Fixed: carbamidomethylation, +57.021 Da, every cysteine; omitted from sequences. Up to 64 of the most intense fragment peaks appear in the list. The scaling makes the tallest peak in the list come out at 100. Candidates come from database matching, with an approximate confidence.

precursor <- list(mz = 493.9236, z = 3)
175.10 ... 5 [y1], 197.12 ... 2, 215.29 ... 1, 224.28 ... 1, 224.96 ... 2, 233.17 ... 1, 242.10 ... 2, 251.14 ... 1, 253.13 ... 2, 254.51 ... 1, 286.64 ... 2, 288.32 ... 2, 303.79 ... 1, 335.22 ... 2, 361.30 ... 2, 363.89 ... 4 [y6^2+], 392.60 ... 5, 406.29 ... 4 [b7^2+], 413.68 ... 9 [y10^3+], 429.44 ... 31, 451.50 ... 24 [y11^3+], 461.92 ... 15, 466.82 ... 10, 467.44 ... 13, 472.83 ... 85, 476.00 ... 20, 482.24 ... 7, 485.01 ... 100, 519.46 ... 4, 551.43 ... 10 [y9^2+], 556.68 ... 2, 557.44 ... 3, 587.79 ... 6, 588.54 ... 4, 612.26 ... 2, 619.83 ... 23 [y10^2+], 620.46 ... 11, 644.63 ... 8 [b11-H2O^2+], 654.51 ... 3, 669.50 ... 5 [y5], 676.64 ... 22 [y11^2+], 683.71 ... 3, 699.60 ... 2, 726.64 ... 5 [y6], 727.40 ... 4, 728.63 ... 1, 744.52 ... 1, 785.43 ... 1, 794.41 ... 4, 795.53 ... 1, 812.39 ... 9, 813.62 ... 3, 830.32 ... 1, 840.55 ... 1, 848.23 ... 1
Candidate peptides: {"KLHDM(+15.99)LGPHM(+15.99)LR": "near certain"}
PTMs: oxidation on M5 and oxidation on M10 | Matched intensity: 24% | Organism: Homo sapiens

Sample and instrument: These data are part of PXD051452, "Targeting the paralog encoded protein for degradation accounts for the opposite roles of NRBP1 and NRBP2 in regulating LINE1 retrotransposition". This sample is of Homo sapiens origin. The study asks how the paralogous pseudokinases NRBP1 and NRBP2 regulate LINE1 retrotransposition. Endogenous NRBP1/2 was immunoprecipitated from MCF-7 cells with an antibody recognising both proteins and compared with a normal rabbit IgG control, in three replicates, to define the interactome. Sample details: strain: MCF-7; material: cells; extract: immunoprecipitate, in-gel trypsin digest. The enzyme used for digestion was trypsin. Fragment masses are of low resolution, good to about 0.5 m/z.